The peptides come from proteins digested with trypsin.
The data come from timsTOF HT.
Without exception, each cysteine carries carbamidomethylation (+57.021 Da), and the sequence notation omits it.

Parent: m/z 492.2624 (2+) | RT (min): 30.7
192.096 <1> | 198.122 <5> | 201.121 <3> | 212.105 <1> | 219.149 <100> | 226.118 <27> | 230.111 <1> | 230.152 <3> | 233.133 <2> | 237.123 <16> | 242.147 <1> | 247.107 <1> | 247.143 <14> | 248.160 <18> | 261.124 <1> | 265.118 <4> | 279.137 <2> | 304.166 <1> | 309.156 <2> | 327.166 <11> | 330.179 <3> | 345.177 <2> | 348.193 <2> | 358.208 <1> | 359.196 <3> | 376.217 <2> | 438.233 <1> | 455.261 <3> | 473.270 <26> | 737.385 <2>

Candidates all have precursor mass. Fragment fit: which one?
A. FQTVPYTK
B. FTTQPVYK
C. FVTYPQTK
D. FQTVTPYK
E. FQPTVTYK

Answer: C, FVTYPQTK. The number of matched b and y ions is 1 for A, 0 for B, 6 for C, 0 for D and 0 for E.

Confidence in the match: near certain, 98%
Ions assigned: y2 = 248.160 | y3 = 376.217 | y4 = 473.270 | y6 = 737.385 | b2 = 247.143 | b3 = 348.193 | y2-H2O = 230.152 | y3-H2O = 358.208 | y3-NH3 = 359.196 | y4-H2O = 455.261 | b3-H2O = 330.179 | a2 = 219.149 | int PQ-CO = 198.122 | int VT = 201.121 | int PQ = 226.118 | int QT = 230.111 | int TY-CO = 237.123 | int TY-H2O = 247.107 | int YP = 261.124 | int TY = 265.118 | int PQT-H2O = 309.156 | int PQT = 327.166